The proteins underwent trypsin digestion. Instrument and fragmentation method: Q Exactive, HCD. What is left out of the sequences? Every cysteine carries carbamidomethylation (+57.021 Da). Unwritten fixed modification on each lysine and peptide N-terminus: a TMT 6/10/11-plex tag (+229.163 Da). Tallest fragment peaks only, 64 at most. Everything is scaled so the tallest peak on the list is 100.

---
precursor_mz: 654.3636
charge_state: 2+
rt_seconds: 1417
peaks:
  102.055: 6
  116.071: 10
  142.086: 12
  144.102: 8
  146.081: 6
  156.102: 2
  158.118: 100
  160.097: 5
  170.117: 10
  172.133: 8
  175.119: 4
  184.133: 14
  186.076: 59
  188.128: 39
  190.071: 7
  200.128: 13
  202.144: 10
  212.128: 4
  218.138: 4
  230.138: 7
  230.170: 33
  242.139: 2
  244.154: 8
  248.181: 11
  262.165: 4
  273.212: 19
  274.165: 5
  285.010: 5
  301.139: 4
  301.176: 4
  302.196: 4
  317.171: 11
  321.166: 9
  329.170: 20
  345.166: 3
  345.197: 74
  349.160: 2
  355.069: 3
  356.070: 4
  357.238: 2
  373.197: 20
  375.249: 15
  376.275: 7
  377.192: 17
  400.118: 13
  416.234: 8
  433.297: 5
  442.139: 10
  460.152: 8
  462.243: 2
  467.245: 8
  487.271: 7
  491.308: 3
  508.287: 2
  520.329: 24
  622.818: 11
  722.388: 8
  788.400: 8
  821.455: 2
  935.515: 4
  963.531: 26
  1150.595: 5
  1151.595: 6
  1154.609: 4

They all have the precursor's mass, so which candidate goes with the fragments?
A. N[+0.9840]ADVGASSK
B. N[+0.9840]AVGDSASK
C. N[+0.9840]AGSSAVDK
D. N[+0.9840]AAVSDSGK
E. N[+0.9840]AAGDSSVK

D, i.e. N[+0.9840]AAVSDSGK. Looking at matched b and y ions, we get 4 for A, 4 for B, 5 for C, 10 for D and 6 for E.

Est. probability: 99%
Peak labels:
ion	m/z
b1	345.197
cleaved tag	230.170
y8	963.531
y3	520.329
b2	416.234
y5	722.388
b6	788.400
y1	376.275
b3	487.271
y2	433.297
y6	821.455